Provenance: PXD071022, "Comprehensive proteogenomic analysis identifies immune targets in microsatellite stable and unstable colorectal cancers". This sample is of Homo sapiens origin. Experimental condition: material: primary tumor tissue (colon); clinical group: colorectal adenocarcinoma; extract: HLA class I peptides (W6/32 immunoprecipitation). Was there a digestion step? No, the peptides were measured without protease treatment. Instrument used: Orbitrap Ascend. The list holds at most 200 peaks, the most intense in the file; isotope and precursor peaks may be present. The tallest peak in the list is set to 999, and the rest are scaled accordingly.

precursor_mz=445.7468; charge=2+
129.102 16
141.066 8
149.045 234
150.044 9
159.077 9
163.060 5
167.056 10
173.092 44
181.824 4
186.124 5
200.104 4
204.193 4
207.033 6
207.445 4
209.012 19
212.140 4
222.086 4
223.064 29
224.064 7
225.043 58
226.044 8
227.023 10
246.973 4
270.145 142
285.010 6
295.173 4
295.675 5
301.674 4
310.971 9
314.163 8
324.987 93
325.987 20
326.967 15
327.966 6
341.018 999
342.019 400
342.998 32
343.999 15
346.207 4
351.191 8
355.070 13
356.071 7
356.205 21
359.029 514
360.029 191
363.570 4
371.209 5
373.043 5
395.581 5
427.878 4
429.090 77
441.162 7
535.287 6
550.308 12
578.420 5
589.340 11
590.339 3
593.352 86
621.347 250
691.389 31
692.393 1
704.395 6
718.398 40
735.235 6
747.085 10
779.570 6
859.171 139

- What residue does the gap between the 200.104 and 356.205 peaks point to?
  The observed gap, 156.101, agrees with the residue mass of arginine (R), 156.101.

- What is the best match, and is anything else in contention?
  AQRPPAPPG
Probability correct: 99%

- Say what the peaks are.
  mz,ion
173.092,y2
270.145,y3
535.287,y6
691.389,y7
200.104,b2
356.205,b3
550.308,b5
621.347,b6
718.398,b7
351.191,b7-NH3^2+
593.352,a6
692.393,y7 isotope